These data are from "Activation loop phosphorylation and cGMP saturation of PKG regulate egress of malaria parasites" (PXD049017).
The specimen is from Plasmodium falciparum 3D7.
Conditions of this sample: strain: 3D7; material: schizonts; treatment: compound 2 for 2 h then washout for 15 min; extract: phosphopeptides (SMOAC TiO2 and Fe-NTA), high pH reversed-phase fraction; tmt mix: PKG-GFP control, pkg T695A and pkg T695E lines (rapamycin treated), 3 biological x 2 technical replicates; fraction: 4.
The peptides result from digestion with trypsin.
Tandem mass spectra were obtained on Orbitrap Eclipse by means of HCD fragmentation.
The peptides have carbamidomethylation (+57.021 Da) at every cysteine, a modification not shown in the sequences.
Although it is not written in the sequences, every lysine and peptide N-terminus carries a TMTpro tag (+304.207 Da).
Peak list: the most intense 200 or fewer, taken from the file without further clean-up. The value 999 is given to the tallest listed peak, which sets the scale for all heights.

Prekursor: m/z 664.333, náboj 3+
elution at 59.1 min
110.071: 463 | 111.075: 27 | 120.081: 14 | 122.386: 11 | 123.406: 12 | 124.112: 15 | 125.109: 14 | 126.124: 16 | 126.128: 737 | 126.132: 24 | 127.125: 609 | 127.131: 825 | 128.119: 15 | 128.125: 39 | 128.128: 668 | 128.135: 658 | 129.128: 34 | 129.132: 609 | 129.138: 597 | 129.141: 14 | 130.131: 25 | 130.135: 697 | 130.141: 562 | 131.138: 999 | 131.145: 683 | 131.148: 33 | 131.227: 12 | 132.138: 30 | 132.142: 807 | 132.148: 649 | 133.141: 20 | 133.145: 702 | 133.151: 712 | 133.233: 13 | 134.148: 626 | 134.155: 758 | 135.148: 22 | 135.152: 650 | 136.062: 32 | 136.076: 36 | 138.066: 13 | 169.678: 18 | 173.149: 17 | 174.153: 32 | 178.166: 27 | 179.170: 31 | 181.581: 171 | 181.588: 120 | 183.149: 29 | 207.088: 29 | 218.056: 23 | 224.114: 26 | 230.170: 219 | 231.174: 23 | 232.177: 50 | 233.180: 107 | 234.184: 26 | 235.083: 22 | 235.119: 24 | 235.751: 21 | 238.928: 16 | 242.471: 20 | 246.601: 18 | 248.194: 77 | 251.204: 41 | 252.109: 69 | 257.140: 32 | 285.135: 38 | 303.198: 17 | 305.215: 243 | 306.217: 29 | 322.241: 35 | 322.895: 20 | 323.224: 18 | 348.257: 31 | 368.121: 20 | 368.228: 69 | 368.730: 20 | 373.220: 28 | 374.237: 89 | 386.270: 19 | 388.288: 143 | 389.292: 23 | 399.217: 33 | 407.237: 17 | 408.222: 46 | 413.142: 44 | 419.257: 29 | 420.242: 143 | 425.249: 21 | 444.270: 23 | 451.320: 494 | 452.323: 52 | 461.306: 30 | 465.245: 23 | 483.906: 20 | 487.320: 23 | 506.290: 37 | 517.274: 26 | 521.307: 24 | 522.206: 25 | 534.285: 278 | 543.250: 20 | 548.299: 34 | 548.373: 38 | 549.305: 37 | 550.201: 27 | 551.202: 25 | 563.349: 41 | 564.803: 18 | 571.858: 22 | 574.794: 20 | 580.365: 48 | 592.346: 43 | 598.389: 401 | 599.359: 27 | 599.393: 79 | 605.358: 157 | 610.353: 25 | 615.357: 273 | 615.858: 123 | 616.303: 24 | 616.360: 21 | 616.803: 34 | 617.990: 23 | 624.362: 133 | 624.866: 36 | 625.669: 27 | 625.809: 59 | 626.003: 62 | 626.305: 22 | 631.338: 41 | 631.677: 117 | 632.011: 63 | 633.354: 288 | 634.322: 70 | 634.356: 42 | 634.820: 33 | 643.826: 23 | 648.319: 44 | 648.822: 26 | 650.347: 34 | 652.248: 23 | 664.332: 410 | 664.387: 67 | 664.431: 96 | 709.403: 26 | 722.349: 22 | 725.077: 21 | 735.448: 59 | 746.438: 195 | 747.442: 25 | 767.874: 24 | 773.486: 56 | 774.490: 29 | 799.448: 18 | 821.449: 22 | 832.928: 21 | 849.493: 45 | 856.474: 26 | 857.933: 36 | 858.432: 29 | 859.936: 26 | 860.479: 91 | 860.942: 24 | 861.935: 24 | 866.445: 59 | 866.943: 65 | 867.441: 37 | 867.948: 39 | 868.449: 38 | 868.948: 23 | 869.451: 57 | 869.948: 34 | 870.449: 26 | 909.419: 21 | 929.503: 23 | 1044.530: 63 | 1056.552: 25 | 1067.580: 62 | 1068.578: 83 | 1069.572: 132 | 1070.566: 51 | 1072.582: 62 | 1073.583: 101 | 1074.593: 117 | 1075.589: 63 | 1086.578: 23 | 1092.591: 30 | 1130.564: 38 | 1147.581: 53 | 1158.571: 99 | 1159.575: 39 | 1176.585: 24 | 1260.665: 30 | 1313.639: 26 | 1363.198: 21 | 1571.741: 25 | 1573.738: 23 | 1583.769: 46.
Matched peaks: 131.14 [reporter ion], 127.13 [reporter ion], 132.14 [reporter ion], 134.16 [reporter ion], 126.13 [reporter ion], 133.15 [reporter ion], 133.15 [reporter ion], 130.14 [reporter ion], 131.15 [reporter ion], 128.13 [reporter ion], 128.14 [reporter ion], 135.15 [reporter ion], 132.15 [reporter ion], 134.15 [reporter ion], 127.13 [reporter ion], 129.13 [reporter ion], 129.14 [reporter ion], 130.14 [reporter ion], 451.32 [y(1)], 110.07 [imm(H)], 664.33 [parent 3+], 598.39 [y(2)], 633.35 [b(3)], 534.29 [b(2)], 305.22 [cleaved tag], 746.44 [b(4)], 605.36 [a(3)], 420.24 [b(1)], 631.68 [parent-H3PO4 3+], 1158.57 [b(8)-H3PO4], 860.48 [b(5)], 599.39 [y(2) isotope], 252.11 [internal NH], 368.23 [y(3) 2+], 1044.53 [b(7)-H3PO4], 632.01 [parent-H3PO4 3+ isotope], 735.45 [y(3)], 1147.58 [y(7)-H3PO4], 452.32 [y(1) isotope], 849.49 [y(4)], 648.32 [b(9)-H3PO4 2+], 634.36 [b(3) isotope], 1159.58 [b(8)-H3PO4 isotope], 128.13 [reporter ion], 285.14 [internal HF], 506.29 [a(2)], 129.13 [reporter ion], 131.15 [reporter ion], 257.14 [internal HF-CO], 1260.67 [y(8)-H3PO4], 132.14 [reporter ion], 306.22 [cleaved tag isotope], 111.08 [imm(H) isotope], 517.27 [y(6)-H3PO4 2+], 224.11 [internal NH-CO], 648.82 [b(9)-H3PO4 2+ isotope], 130.13 [reporter ion], 747.44 [b(4) isotope], 126.13 [reporter ion], 929.50 [b(6)-H3PO4], 135.15 [reporter ion], 425.25 [y(4) 2+], 133.14 [reporter ion], 368.73 [y(3) 2+ isotope], 126.12 [reporter ion], 120.08 [imm(F)], 129.14 [reporter ion]
Potential peptides:
  DNVINS(ph)DNHFK, 99%
Modifications: phosphorylation on S6
Molecular formula: C71[13C]14H134N19[15N]4O29P
Protein match: RING-type E3 ubiquitin transferase (PF3D7_1233600, Q8I586)
Taxon: Plasmodium falciparum
Order not fixed by the main ion series: S6-D7